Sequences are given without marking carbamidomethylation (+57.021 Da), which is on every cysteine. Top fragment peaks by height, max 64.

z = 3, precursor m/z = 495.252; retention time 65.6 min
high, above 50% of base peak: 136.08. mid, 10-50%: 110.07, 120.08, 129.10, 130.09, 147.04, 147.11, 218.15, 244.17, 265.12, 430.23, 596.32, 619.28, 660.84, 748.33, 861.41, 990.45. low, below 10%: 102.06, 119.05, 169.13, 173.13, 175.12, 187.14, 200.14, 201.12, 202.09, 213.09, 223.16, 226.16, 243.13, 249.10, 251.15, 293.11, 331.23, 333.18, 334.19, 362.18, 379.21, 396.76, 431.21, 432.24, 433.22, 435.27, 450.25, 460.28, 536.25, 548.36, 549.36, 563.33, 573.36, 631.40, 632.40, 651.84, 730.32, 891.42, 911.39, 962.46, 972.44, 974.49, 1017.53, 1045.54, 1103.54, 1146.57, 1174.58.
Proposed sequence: YESRYPDIELAK - 99%
Modifications: none; Elemental formula: C67H102N16O22; Theoretical neutral mass: 1482.7355 Da; Backbone bonds with an ion: 8 of 11; Source protein: Response regulator receiver domain protein (HCBAA847_1799, A0AAI8MPE8); Position in protein: 262-273; Species: Helicobacter cinaedi; Observed mass: 1482.734 Da; Stretches of unproven order: S3-R4, Y5-D7
Interpreted peaks: 147.11 = y1; 218.15 = y2; 331.23 = y3; 460.28 = y4; 573.36 = y5; 596.32 = y10^2; 660.84 = y11^2; 293.11 = b2; 536.25 = b4; 911.39 = b7; 129.10 = y1-H2O; 130.09 = y1-NH3; 200.14 = y2-H2O; 201.12 = y2-NH3; 651.84 = y11-H2O^2; 265.12 = a2; 213.09 = internal PD; 243.13 = internal IE; 102.06 = imm E; 136.08 = imm Y

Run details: The sample analysed here came from Helicobacter cinaedi CCUG 18818 = ATCC BAA-847. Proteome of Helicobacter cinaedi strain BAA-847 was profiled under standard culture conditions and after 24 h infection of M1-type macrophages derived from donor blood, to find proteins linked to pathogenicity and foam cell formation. Sample details: strain: ATCC BAA-847. The peptides come from proteins digested with trypsin. Mass spectrometer used: Q Exactive HF.